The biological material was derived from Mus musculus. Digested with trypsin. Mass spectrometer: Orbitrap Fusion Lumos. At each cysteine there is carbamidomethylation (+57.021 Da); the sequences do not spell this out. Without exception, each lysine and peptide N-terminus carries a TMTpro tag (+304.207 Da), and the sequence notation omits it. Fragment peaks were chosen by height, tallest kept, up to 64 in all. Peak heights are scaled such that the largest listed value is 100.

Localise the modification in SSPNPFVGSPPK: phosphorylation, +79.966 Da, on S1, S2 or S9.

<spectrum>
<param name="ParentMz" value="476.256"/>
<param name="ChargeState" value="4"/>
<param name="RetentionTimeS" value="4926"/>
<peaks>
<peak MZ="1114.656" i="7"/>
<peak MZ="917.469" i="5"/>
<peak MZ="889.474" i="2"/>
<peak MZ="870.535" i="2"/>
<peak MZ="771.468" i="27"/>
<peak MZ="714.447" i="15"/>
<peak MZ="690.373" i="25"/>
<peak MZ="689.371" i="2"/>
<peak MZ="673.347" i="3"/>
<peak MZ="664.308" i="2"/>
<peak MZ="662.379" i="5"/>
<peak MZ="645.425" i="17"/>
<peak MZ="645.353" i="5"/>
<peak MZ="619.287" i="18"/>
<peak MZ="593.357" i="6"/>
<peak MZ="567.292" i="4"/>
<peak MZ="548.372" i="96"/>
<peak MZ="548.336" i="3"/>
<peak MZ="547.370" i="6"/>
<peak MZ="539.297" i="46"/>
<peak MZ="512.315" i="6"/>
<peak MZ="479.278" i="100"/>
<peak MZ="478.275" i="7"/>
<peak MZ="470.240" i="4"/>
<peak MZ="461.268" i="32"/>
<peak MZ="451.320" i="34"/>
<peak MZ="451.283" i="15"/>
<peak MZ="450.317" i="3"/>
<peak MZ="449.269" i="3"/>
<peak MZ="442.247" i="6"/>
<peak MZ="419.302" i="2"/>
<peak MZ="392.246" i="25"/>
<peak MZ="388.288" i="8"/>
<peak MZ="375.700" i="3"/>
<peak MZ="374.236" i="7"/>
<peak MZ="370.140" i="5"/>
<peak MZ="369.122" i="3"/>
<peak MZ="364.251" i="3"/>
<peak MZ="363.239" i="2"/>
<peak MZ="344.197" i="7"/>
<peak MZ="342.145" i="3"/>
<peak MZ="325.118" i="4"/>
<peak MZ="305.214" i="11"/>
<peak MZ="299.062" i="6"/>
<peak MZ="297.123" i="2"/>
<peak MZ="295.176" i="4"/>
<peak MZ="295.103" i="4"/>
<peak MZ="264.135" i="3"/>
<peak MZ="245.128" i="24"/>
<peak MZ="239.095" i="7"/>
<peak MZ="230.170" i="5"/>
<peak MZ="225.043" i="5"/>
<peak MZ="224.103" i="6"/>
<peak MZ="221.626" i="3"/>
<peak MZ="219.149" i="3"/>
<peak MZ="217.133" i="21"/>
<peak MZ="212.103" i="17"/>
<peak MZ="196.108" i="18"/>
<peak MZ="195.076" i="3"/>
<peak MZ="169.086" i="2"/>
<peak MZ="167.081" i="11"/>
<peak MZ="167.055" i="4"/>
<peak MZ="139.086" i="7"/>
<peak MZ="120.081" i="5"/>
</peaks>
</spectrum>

Position of the modification: S9. Written out: SSPNPFVGS[+79.9663]PPK. For b_2 at 479.278 and b_4 at 690.373, S9 gives a match and placement on S2 gives none. There is a fit between b_1 at 392.246, b_2 at 479.278 and b_4 at 690.373 and S9, and none between b_1 at 392.246, b_2 at 479.278 and b_4 at 690.373 and S1.

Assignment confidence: very high, 99%
Identified fragments: immonium F at 120.081; internal PN at 212.103; internal PF-CO at 217.133; internal PF at 245.128; intact tag at 305.214; internal PFV at 344.197; a_1 at 364.251; b_1 at 392.246; a_2 at 451.283; y_1 at 451.320; b_2-H2O at 461.268; b_2 at 479.278; a_3 at 548.336; y_2 at 548.372; y_3 at 645.425; a_4 at 662.379; b_4-NH3 at 673.347; b_4 at 690.373; y_4-H3PO4 at 714.447; y_5-H3PO4 at 771.468; y_6-H3PO4 at 870.535; b_6-NH3 at 917.469; y_8-H3PO4 at 1114.656